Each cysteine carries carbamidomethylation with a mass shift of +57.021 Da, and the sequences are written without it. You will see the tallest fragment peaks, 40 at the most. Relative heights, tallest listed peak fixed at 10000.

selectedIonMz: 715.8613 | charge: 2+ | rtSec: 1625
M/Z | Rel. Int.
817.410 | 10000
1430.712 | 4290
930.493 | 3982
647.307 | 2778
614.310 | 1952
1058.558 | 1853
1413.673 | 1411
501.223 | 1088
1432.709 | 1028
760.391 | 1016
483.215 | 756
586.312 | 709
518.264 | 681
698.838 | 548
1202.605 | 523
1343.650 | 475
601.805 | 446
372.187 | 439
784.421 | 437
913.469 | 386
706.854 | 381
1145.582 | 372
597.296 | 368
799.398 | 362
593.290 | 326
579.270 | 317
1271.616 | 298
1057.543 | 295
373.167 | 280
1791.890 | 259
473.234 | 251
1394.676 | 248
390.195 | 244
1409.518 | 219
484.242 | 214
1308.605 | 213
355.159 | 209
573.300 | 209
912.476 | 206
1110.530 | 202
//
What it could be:
  DLGSQIGLENGATR, 0.99
Modified residues: none
Elemental formula: C58H99N19O23
Monoisotopic mass: 1429.7161 Da
Mass error: -5.6 ppm
Matched intensity: 83%
Cleavages seen: 8 of 13
Protein: Uncharacterized protein (PDIGIT_LOCUS8967, A0A9W4UID6)
Peak annotations: {"y5": 518.264, "y6": 647.307, "y7": 760.391, "y8": 817.410, "y9": 930.493, "y10": 1058.558, "y11": 1145.582, "y11++": 573.300, "y12": 1202.605, "y12++": 601.805, "b4": 373.167, "b5": 501.223, "b6": 614.310, "b8": 784.421, "y7-NH3++": 372.187, "y8-H2O": 799.398, "y9-H2O": 912.476, "y12-NH3++": 593.290, "b4-H2O": 355.159, "b5-H2O": 483.215, "a5": 473.234, "a6": 586.312, "precursor-H2O++": 706.854, "precursor": 1430.712}

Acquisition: The sample is from Periconia digitata. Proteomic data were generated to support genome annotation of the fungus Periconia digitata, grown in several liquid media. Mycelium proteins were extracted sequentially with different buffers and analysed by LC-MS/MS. Recorded for this sample: strain: Y3 (CNCM I-4278); material: mycelium. Protein cleavage by trypsin. What were the spectra measured on? timsTOF Pro.